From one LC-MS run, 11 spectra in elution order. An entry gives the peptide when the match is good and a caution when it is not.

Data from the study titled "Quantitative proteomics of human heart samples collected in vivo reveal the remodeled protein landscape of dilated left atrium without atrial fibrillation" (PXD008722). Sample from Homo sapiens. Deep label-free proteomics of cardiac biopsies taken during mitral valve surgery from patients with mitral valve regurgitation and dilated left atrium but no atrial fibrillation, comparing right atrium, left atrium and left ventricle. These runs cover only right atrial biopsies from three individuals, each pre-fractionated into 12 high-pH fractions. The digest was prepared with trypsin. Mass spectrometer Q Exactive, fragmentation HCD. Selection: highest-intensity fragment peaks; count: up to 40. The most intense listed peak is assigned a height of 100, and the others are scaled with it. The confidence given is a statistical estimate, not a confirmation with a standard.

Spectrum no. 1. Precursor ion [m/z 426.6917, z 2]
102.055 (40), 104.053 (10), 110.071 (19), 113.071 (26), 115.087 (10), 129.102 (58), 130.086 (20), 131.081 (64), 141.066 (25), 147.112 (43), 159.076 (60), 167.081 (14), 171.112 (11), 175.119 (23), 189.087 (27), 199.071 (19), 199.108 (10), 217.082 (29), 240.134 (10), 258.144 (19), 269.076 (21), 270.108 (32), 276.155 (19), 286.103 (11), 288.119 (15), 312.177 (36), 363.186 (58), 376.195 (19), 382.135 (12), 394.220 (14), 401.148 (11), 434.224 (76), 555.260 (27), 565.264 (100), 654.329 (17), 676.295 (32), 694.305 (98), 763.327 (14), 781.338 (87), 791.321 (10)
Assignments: 102.055 [imm. E] | 104.053 [imm. M] | 129.102 [y1-H2O] | 130.086 [y1-NH3] | 131.081 [a2] | 141.066 [b2-H2O] | 147.112 [y1] | 159.076 [b2] | 189.087 [SE-CO internal] | 199.071 [SE-H2O internal] | 217.082 [SE internal] | 258.144 [y2-H2O] | 270.108 [b3-H2O] | 276.155 [y2] | 288.119 [b3] | 363.186 [y3] | 401.148 [b4-H2O] | 434.224 [y4] | 565.264 [y5] | 676.295 [y6-H2O] | 694.305 [y6] | 763.327 [y7-H2O] | 781.338 [y7]
Sequences that fit:
  ASEMASEK - 99%
Calculated mass: 851.3695 Da; Matched intensity: 77%; From protein: Nebulette (NEBL, O76041); Species: Homo sapiens; Neutral mass: 851.369 Da

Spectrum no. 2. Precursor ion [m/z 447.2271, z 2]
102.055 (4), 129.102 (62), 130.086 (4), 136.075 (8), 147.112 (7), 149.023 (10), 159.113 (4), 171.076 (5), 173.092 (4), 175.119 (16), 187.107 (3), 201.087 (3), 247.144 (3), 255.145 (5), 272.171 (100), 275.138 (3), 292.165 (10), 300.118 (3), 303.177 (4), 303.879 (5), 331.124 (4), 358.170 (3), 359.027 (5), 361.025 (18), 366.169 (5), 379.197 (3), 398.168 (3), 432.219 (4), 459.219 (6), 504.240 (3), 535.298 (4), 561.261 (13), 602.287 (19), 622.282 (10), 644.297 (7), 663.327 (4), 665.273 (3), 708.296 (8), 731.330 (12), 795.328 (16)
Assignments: 136.075 [imm. Y] | 175.119 [y1] | 255.145 [y2-NH3] | 272.171 [y2] | 275.138 [b2-NH3] | 292.165 [b2] | 331.124 [SQD internal] | 379.197 [b3] | 459.219 [KSQD internal] | 602.287 [y5] | 622.282 [b5]
Sequences that fit:
  YKSQDPR - 90%
Calculated mass: 892.4403 Da; Matched intensity: 45%; From protein: Transketolase (TKT, P29401); Species: Homo sapiens; Neutral mass: 892.440 Da

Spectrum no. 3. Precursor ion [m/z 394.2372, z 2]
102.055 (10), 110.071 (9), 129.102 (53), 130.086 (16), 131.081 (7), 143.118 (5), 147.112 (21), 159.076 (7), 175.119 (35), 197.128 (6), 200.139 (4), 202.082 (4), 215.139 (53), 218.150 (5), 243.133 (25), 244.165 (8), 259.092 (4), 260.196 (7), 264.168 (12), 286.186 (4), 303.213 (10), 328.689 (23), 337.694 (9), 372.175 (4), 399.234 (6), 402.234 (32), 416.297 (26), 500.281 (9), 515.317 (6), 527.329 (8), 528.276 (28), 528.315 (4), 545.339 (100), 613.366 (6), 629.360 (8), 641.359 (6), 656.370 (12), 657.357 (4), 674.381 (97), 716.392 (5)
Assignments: 102.055 [imm. E] | 129.102 [y1-H2O] | 130.086 [y1-NH3] | 147.112 [y1] | 200.139 [y2-H2O] | 215.139 [a2] | 218.150 [y2] | 243.133 [b2] | 328.689 [y6-H2O++] | 337.694 [y6++] | 399.234 [y4-H2O] | 528.315 [y5-NH3] | 545.339 [y5] | 613.366 [a6] | 641.359 [b6] | 656.370 [y6-H2O] | 657.357 [y6-NH3] | 674.381 [y6]
Sequences that fit:
  LEKAQAK - 85%
Calculated mass: 786.4600 Da; Matched intensity: 65%; From protein: Epidermal growth factor receptor kinase substrate 8-like protein 3 (EPS8L3, Q8TE67); Species: Homo sapiens; Neutral mass: 786.460 Da

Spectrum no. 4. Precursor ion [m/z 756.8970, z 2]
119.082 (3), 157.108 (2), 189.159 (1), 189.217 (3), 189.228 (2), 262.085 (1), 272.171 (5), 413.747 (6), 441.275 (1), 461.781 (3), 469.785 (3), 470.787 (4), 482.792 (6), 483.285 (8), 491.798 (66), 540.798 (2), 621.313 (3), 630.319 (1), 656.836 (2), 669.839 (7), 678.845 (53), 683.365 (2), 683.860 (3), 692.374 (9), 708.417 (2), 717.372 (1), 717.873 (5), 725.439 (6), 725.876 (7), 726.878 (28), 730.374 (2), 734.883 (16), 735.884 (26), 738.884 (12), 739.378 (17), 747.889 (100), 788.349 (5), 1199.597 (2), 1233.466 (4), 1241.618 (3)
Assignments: 157.108 [y1-H2O] | 272.171 [y2] | 441.275 [y7++] | 482.792 [y8-H2O++] | 483.285 [y8-NH3++] | 491.798 [y8++] | 540.798 [y9-NH3++] | 621.313 [b12++] | 669.839 [b13++] | 683.365 [y13-H2O++] | 683.860 [y13-NH3++] | 692.374 [y13++] | 708.417 [y6-NH3] | 725.439 [y6] | 747.889 [prec-H2O++] | 788.349 [b8] | 1241.618 [b12]
Sequences that fit:
  ESAGADTRPTVRPR - 90%
Calculated mass: 1511.7805 Da; Matched intensity: 53%; From protein: NADH dehydrogenase [ubiquinone] iron-sulfur protein 3, mitochondrial (NDUFS3, O75489); Species: Homo sapiens; Neutral mass: 1511.779 Da

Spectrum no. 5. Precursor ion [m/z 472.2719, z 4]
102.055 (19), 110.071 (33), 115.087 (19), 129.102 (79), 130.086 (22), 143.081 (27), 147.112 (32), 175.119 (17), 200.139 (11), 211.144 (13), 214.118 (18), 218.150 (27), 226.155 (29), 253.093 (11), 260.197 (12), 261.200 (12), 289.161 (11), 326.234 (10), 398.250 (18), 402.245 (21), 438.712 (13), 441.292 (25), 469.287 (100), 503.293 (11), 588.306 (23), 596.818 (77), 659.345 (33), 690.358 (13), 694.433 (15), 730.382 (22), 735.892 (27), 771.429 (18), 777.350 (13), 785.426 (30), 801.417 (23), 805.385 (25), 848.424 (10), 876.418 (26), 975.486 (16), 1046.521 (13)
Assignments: 102.055 [imm. E] | 129.102 [y1-H2O] | 130.086 [y1-NH3] | 147.112 [y1] | 200.139 [y2-H2O] | 218.150 [y2] | 398.250 [b4] | 441.292 [a5] | 469.287 [b5] | 588.306 [y11-NH3++] | 596.818 [y11++] | 694.433 [b7] | 735.892 [b14++] | 785.426 [b15++]
Sequences that fit:
  ARAVAPKPSSRGEYVVAK - 90%
Calculated mass: 1885.0534 Da; Matched intensity: 52%; From protein: NADH dehydrogenase [ubiquinone] iron-sulfur protein 7, mitochondrial (NDUFS7, O75251); Species: Homo sapiens; Neutral mass: 1885.058 Da

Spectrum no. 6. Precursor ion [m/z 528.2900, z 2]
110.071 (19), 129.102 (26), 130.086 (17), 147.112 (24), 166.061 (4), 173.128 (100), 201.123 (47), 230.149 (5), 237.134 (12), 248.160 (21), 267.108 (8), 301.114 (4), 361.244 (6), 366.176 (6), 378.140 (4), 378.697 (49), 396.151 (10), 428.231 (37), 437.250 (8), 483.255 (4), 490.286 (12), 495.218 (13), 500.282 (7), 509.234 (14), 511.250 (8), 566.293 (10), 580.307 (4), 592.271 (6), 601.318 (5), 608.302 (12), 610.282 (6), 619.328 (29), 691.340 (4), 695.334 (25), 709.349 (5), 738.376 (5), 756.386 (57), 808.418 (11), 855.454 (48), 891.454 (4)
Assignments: 110.071 [imm. H] | 129.102 [y1-H2O] | 130.086 [y1-NH3] | 147.112 [y1] | 173.128 [a2] | 201.123 [b2] | 230.149 [y2-H2O] | 237.134 [y4-NH3++] | 248.160 [y2] | 267.108 [HE internal] | 361.244 [y3] | 366.176 [VHE internal] | 378.140 [HEE-H2O internal] | 378.697 [y6++] | 396.151 [HEE internal] | 428.231 [y7++] | 437.250 [b4] | 490.286 [y4] | 495.218 [VHEE internal] | 509.234 [HEEI internal] | 566.293 [b5] | 601.318 [y5-H2O] | 619.328 [y5] | 695.334 [b6] | 738.376 [y6-H2O] | 756.386 [y6] | 808.418 [b7] | 855.454 [y7] | 891.454 [b8-H2O]
Sequences that fit:
  SIVHEEITK - 99%
Calculated mass: 1054.5659 Da; Matched intensity: 91%; From protein: Titin (TTN, Q8WZ42); Species: Homo sapiens; Neutral mass: 1054.565 Da

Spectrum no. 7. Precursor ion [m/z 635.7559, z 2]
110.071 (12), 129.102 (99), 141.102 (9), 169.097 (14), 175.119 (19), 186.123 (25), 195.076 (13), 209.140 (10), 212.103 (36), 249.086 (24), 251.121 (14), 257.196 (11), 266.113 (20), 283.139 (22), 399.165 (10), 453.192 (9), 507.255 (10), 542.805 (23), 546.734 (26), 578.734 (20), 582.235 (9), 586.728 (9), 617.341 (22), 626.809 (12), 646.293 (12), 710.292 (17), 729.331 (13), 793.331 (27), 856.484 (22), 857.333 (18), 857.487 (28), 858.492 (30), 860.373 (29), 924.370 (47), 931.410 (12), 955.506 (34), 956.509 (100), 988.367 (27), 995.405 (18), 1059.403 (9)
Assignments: 175.119 [y1] | 195.076 [b2-NH3] | 212.103 [b2] | 266.113 [b3-NH3] | 283.139 [b3] | 453.192 [y3] | 546.734 [y9-CH4SO++] | 578.734 [y9++] | 582.235 [y4] | 646.293 [y5-CH4SO] | 710.292 [y5] | 793.331 [y6-CH4SO] | 857.333 [y6] | 924.370 [y7-CH4SO] | 988.367 [y7] | 995.405 [y8-CH4SO] | 1059.403 [y8]
Sequences that fit:
  NPAMM[+15.9949]QEMM[+15.9949]R - 50%
  NPAMM[+15.9949]QEM[+15.9949]MR - 45%
Same sequence; the site is what is uncertain.
Neutral mass: 1269.497 Da

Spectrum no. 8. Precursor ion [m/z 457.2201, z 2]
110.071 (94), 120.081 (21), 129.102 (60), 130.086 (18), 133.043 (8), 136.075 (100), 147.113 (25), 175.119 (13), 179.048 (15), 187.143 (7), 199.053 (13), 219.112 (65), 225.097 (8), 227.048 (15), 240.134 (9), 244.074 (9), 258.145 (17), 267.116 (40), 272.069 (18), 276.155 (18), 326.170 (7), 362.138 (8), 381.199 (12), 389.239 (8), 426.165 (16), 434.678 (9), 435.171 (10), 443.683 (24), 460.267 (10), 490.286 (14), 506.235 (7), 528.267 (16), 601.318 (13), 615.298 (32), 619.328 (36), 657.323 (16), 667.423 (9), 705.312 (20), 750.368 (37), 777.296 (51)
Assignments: 129.102 [y1-H2O] | 130.086 [y1-NH3] | 136.075 [imm. Y] | 147.113 [y1] | 258.145 [y2-H2O] | 267.116 [a2] | 276.155 [y2] | 362.138 [MET internal] | 389.239 [y3] | 490.286 [y4] | 601.318 [y5-H2O] | 619.328 [y5] | 750.368 [y6]
Sequences that fit:
  YMETIEK - 99%
Calculated mass: 912.4263 Da; Matched intensity: 42%; From protein: Protein phosphatase 1 regulatory subunit 21 (PPP1R21, Q6ZMI0); Species: Homo sapiens; Neutral mass: 912.426 Da

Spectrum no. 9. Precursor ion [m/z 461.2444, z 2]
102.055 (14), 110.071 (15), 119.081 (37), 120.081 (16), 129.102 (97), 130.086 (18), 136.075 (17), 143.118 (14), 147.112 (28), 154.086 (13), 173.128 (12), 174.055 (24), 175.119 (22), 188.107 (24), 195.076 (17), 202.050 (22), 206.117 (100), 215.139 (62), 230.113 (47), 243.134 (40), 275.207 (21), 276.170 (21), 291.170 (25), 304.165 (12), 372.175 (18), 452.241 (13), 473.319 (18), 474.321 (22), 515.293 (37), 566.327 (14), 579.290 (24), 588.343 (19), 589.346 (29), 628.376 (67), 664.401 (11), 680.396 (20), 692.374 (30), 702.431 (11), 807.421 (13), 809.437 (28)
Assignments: 102.055 [imm. E] | 175.119 [y1] | 230.113 [b2] | 452.241 [prec-H2O++] | 515.293 [y4-CH4SO] | 579.290 [y4] | 628.376 [y5-CH4SO] | 692.374 [y5]
Sequences that fit:
  TQIEKM[+15.9949]R - 40%
  TQLSIGM[+15.9949]R - 20%
The evidence is split between these peptides.
Neutral mass: 920.474 Da

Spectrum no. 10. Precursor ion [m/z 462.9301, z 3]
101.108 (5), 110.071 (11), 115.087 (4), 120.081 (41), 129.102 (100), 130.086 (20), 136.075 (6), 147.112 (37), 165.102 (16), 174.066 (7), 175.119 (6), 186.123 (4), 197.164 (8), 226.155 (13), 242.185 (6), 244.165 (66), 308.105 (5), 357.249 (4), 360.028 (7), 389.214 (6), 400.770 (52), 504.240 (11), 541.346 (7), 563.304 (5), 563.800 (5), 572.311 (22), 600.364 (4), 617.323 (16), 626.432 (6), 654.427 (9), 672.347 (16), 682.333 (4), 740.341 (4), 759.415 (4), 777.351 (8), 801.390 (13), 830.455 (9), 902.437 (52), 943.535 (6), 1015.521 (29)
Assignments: 101.108 [a1] | 129.102 [y1-H2O] | 130.086 [y1-NH3] | 147.112 [y1] | 226.155 [y2-H2O] | 242.185 [b2] | 244.165 [y2] | 563.304 [b10-H2O++] | 563.800 [b10-NH3++] | 572.311 [b10++] | 759.415 [y6]
Sequences that fit:
  KLTEGVLMRDPK - 90%
Calculated mass: 1385.7701 Da; Matched intensity: 43%; From protein: E3 ubiquitin-protein ligase RNF31 (RNF31, Q96EP0); Species: Homo sapiens; Neutral mass: 1385.768 Da
Further peaks fit a co-eluting peptide: FC[+57.0215]LDNGAK (2+), giving 308.105 [b2] | 389.214 [y4] | 504.240 [y5] | 617.323 [y6] | 777.351 [y7]

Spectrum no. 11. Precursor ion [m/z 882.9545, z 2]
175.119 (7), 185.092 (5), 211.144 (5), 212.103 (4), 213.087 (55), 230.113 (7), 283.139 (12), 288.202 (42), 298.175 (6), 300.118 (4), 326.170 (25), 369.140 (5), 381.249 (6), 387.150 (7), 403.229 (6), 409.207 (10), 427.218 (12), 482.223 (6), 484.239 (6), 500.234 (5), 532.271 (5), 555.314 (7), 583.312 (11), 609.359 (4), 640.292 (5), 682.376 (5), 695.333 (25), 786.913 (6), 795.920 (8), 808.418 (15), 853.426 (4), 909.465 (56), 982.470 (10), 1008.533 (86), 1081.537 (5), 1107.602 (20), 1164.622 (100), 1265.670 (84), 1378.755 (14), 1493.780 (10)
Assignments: 175.119 [y1] | 185.092 [SP internal] | 213.087 [PD internal] | 288.202 [y2] | 300.118 [SPD internal] | 326.170 [PDL internal] | 369.140 [b4-H2O] | 387.150 [b4] | 403.229 [y3] | 427.218 [PDLT internal] | 482.223 [b5-H2O] | 484.239 [PDLTG internal] | 500.234 [b5] | 532.271 [y4] | 640.292 [b7-H2O] | 695.333 [y5] | 786.913 [y14-H2O++] | 795.920 [y14++] | 808.418 [y6] | 909.465 [y7] | 1008.533 [y8] | 1107.602 [y9] | 1164.622 [y10] | 1265.670 [y11] | 1378.755 [y12] | 1493.780 [y13]
Sequences that fit:
  SSPDLTGVVTIYEDLR - 99%
Calculated mass: 1763.8941 Da; Matched intensity: 86%; From protein: Target of Myb1 membrane trafficking protein (TOM1, O60784); Species: Homo sapiens; Neutral mass: 1763.894 Da